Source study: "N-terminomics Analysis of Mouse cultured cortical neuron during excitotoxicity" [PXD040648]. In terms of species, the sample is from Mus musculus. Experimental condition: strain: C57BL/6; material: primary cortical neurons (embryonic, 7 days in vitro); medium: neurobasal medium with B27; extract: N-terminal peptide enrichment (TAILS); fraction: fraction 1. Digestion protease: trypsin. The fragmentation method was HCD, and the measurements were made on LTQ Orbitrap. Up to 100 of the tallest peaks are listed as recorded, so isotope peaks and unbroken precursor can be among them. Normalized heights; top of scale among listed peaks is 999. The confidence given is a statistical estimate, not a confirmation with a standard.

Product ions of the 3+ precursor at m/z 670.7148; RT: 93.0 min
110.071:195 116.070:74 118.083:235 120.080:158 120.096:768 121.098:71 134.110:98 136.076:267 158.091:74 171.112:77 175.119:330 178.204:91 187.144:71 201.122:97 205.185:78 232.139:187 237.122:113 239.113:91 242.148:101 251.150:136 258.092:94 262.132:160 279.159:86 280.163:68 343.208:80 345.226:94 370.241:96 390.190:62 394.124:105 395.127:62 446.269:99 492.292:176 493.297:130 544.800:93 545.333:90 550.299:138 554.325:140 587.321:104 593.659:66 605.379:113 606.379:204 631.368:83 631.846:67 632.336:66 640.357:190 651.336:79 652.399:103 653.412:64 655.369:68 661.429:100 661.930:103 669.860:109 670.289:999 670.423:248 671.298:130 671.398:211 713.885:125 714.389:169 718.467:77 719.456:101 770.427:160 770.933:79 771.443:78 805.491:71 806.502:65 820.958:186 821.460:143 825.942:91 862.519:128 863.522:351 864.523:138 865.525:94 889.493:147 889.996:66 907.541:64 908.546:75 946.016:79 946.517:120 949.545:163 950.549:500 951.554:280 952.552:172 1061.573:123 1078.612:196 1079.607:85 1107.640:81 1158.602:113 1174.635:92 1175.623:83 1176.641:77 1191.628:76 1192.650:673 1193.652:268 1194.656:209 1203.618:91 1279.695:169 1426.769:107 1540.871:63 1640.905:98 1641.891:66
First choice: [Dimethyl:2H(4)]-SLHTLFGDELC[Carbamidomethyl]K[Dimethyl:2H(4)]VASLR (90%)
Mods: a deuterated dimethyl label on the N-terminus, carbamidomethylation on C11 and a deuterated dimethyl label on K12 | Calculated monoisotopic mass: 2009.1219 Da | Precursor mass error: +0.3 ppm | Explained intensity: 28% | Cleavages seen: 10 of 16 | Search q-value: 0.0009 | Protein match: Albumin (ALB, P02769) | Organism: Bos taurus | Measured neutral mass: 2009.123 Da
Matched peaks:
ion	m/z
Imm-H	110.071
Imm-F	120.080
b1	120.096
b1 13C	121.098
y1-NH3	158.091
y1	175.119
a2	205.185
b3	370.241
y4	446.269
y5	545.333
y9²⁺	554.325
y11-NH3²⁺	631.846
y11²⁺	640.357
y12²⁺	713.885
y12²⁺ 13C	714.389
y13²⁺	770.427
y13²⁺ 13C	770.933
y14²⁺	820.958
y14²⁺ 13C	821.460
y15²⁺	889.493
y15²⁺ 13C	889.996
y16²⁺	946.016
y16²⁺ 13C	946.517
y9	1107.640
y11	1279.695
y12	1426.769
y14	1640.905